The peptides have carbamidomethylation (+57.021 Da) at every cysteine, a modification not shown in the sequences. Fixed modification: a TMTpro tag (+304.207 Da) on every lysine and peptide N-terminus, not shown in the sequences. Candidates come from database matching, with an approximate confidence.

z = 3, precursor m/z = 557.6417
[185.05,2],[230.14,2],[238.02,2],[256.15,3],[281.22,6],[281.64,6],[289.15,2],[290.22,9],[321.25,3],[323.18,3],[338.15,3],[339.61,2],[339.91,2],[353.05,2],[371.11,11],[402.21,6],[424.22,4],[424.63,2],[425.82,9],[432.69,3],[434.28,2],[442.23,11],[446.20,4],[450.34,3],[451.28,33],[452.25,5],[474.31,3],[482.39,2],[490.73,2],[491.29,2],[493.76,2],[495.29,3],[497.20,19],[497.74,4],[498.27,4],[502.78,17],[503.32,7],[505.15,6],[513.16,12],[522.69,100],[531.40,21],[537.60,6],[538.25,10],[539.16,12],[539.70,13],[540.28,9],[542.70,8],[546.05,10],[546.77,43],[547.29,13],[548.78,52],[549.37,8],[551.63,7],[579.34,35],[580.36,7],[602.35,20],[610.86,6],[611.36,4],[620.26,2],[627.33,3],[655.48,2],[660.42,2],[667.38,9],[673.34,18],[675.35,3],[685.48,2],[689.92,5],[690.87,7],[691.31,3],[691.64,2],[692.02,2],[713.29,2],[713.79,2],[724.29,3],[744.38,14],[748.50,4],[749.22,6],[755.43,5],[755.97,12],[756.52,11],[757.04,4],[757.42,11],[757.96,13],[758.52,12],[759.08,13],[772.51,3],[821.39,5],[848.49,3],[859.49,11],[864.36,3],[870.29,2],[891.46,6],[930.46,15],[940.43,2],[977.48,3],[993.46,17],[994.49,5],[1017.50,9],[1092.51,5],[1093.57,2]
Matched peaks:
m/z 451.28: y1
m/z 579.34: y2
m/z 290.22: y2++
m/z 547.29: b2
m/z 864.36: b5
m/z 993.46: b6
m/z 497.20: b6++
m/z 1092.51: b7
m/z 546.77: b7++
m/z 452.25: y1 M+1
m/z 580.36: y2 M+1
m/z 994.49: b6 M+1
m/z 1093.57: b7 M+1
Match: ELSDDEVQK
How sure: high, 90%
Modifications: only the fixed ones; Molecular formula: C59[13C]14H121N13[15N]4O26; Monoisotopic mass: 1669.9020 Da; Error: +0.8 ppm; Bonds covered: 5 of 8; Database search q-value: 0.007; Order taken from the database: E1-L2, S3-D5

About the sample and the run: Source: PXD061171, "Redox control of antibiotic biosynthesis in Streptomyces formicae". The sample material stems from Streptomyces formicae. Sample details: material: whole-cell biomass; medium: SFM agar; time: 5 days growth. The digesting enzyme was trypsin. Instrument = Orbitrap Eclipse; fragmentation = CID. Fragment m/z values are accurate only to about 0.5.